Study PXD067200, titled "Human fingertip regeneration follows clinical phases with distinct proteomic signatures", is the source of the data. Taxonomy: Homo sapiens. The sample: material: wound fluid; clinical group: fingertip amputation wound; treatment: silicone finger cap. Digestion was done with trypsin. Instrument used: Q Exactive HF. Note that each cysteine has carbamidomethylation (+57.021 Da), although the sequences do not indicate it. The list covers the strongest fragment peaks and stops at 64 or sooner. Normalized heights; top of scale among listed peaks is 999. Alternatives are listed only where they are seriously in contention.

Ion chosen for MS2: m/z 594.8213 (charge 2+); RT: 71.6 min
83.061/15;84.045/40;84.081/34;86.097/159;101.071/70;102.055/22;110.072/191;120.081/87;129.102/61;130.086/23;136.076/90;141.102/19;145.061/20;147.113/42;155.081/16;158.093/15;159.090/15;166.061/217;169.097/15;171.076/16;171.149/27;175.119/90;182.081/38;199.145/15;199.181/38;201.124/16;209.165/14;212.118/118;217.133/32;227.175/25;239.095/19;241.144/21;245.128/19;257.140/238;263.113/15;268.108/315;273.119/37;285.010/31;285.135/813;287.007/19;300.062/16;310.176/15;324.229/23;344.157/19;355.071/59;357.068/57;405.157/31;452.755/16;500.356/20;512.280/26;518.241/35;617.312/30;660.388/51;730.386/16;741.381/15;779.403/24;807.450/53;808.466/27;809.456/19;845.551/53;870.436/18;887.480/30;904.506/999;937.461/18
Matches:
1. FHPFCLVLR	almost certain
Calculated mass: 1187.6274 Da
Share of listed intensity explained: 61%
Backbone bonds with an ion: 5 of 8
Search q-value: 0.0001
Organism: Homo sapiens
Peaks accounted for:
175.119,y1
500.356,y4
660.388,y5
807.450,y6
904.506,y7
452.755,y7 2+
285.135,b2
158.093,y1-NH3
887.480,y7-NH3
257.140,a2
217.133,internal PF-CO
245.128,internal PF
405.157,internal PFC
518.241,internal PFCL
617.312,internal PFCLV
86.097,L/I immonium
110.072,H immonium
120.081,F immonium